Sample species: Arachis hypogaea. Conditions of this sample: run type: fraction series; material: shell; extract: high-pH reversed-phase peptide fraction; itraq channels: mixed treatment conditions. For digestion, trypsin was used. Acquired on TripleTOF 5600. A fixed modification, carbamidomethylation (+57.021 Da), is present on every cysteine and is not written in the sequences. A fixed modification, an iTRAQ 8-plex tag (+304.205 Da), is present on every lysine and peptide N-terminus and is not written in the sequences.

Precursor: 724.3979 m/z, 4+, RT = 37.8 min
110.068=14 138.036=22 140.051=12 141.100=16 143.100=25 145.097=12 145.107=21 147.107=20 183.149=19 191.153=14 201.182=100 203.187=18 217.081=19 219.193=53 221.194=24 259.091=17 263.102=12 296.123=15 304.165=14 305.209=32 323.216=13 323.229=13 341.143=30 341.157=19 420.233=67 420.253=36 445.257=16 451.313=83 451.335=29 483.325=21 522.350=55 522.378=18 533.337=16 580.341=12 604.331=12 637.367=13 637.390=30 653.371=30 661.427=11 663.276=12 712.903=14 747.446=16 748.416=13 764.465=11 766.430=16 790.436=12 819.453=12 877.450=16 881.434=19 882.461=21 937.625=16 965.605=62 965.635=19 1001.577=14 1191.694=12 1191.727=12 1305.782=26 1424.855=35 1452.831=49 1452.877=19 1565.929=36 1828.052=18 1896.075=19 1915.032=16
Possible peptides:
#1 DLKPENFLFDSVDEDAK (99%)
PTMs: only the fixed ones; Formula: C109[13C]21H204N29[15N]3O41; Protein: non-specific serine/threonine protein kinase (Ahy_A03g012312, A0A445DT14); Location: 152-168; Order taken from the database: P4-E5, F9-D10, V12-D13
Fragment ions:
451.313: y_1
522.350: y_2
637.390: y_3
766.430: y_4
420.233: b_1
533.337: b_2
965.635: b_3
483.325: b_3^2
1191.727: b_5
1305.782: b_6
1452.831: b_7
1565.929: b_8
1828.052: b_10
1915.032: b_11
748.416: y_4-H2O
937.625: a_3
1424.855: a_7